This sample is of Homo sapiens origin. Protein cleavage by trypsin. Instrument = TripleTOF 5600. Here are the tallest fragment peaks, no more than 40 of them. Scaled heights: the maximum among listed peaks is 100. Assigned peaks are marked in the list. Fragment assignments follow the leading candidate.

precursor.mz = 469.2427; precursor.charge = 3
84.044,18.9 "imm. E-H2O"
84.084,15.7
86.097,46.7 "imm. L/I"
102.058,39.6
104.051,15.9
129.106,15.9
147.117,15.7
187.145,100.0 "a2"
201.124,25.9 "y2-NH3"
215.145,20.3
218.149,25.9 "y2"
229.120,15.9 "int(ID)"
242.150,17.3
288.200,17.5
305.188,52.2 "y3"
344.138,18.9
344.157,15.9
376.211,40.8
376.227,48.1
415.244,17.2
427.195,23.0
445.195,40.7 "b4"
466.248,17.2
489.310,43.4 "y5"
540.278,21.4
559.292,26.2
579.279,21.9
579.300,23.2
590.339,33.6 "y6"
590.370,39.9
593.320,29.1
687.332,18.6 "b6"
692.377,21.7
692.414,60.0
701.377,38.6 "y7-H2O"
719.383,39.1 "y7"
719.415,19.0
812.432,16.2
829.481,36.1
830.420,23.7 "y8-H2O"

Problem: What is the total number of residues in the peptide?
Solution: Residue count: 13.

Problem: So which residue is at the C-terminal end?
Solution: That is lysine (K).

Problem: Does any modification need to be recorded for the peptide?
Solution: Negative.

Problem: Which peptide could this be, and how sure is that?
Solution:
1. TIDDLEETLASAK - 0.99